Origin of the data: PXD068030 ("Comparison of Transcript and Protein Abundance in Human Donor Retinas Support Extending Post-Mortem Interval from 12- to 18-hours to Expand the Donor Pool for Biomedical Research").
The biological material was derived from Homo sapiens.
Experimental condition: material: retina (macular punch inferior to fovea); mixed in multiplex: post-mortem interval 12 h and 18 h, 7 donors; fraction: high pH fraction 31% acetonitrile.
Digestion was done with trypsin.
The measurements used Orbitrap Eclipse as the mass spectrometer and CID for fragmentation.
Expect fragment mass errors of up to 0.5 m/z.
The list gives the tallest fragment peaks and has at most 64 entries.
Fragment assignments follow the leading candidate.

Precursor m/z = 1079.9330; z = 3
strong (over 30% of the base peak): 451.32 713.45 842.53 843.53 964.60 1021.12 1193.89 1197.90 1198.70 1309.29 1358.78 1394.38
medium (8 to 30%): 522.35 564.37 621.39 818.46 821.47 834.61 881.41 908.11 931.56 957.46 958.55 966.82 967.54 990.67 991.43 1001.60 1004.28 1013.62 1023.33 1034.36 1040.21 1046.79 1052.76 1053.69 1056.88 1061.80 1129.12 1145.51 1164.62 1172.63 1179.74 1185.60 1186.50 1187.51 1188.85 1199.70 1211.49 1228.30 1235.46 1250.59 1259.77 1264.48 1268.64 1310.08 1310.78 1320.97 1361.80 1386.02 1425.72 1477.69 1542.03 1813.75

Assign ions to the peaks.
{"y1 +K(+304.21)": 451.32, "y2 +A": 522.35, "y3 +V": 621.39, "y5 +NV": 834.61, "y8 +ESF": 1197.90, "b3 +(+304.21)-EK(+304.21)F": 1013.62, "b7": 1425.72, "b7^2": 713.45, "b10^2 +PYE": 908.11, "b12^2 +II": 1021.12, "b14^2 +ES": 1129.12, "b16^2 +FN": 1259.77, "b17^2 +V": 1309.29, "b18^2 +V": 1358.78, "b19^2 +A": 1394.38, "y8-H2O": 1179.74, "b15-H2O^2": 1193.89, "y14^2 or b11^2": 964.60, "y9 or b6": 1310.78}

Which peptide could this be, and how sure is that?
  (+304.21)-EK(+304.21)FPEADPYEIIESFNVVAK(+304.21) | near certain